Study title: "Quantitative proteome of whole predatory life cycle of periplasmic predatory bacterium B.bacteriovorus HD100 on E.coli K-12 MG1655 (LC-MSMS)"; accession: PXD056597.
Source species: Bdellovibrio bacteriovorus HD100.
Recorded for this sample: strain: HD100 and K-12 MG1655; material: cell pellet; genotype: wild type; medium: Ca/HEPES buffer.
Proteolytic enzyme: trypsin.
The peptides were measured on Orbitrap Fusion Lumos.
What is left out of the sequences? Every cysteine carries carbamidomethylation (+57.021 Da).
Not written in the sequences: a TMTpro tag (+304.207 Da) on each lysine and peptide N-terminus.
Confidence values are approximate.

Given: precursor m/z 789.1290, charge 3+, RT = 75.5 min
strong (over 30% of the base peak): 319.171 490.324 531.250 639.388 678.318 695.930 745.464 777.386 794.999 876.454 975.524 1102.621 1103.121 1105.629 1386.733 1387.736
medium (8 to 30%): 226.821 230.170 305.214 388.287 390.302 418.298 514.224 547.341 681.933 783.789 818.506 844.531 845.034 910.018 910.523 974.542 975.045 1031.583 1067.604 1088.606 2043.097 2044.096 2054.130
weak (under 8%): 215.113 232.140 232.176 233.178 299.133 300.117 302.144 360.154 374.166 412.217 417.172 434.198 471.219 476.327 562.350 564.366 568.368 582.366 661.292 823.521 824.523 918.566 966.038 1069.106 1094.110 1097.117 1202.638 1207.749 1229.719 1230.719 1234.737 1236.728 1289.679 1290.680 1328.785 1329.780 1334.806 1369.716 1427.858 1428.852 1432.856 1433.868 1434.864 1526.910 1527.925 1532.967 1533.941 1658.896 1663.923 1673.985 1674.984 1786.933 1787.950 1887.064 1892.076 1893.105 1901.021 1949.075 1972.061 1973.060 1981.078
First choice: IEKPSNIVVVFPDSGR (prob. 99%)
Elemental formula: C95[13C]14H179N23[15N]4O30
Explained intensity: 63%
Organism: Bdellovibrio bacteriovorus
Neutral mass: 2364.365 Da
Order not shown by the fragments: G15-R16
Marked peaks: 215.113 is y2-NH3, 232.140 is y2, 299.133 is internal-PSN, 300.117 is internal-PDS, 302.144 is y3-NH3, 305.214 is whole tag, 319.171 is y3, 360.154 is internal-FPD, 390.302 is a1, 412.217 is internal-PSNI, 417.172 is y4-NH3, 418.298 is b1, 434.198 is y4, 490.324 is b3 2+, 514.224 is y5-NH3, 531.250 is y5, 547.341 is b2, 562.350 is internal-EK, 582.366 is b5 2+, 639.388 is b6 2+, 661.292 is y6-NH3, 678.318 is y6, 695.930 is b7 2+, 745.464 is b8 2+, 777.386 is y7, 794.999 is b9 2+, 844.531 is b10 2+, 845.034 is b10 2+ M+1, 876.454 is y8, 910.018 is y14 2+, 910.523 is y14 2+ M+1, 974.542 is y15 2+, 975.045 is y15 2+ M+1, 975.524 is y9, 1088.606 is y10, 1202.638 is y11, 1289.679 is y12, 1290.680 is y12 M+1, 1369.716 is y13-NH3, 1386.733 is y13, 1387.736 is y13 M+1